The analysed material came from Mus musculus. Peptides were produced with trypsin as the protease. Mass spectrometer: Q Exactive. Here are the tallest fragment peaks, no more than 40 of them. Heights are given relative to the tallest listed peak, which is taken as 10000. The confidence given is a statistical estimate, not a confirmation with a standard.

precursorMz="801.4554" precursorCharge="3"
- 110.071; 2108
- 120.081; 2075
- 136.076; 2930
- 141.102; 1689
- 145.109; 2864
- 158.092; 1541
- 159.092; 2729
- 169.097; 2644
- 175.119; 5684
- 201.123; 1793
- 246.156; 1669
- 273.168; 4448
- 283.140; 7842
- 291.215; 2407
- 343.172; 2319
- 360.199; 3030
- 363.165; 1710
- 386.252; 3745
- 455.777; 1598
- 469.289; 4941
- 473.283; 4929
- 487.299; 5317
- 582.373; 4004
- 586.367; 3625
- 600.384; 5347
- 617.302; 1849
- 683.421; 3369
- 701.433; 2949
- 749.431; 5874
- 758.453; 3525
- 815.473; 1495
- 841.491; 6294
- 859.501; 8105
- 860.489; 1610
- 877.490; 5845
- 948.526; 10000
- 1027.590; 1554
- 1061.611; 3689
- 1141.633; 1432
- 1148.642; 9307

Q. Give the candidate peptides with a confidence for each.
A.
#1 (+144.10)-QITITGTPANISLAQYLINAR (99%)

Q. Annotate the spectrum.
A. 175.119 y1, 246.156 y2, 360.199 y3, 473.283 y4, 586.367 y5, 749.431 y6, 877.490 y7, 948.526 y8, 1061.611 y9, 1148.642 y10, 273.168 b1, 386.252 b2, 487.299 b3, 600.384 b4, 701.433 b5, 758.453 b6, 859.501 b7, 1027.590 b9, 1141.633 b10, 158.092 y1-NH3, 343.172 y3-NH3, 469.289 b3-H2O, 582.373 b4-H2O, 683.421 b5-H2O, 841.491 b7-H2O, 141.102 internal PA-CO, 169.097 internal PA, 201.123 internal IS, 283.140 internal PAN, 363.165 internal AQY, 136.076 Y immonium, 145.109 intact tag

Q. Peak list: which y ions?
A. y1, y2, y3, y4, y5, y6, y7, y8, y9 and y10.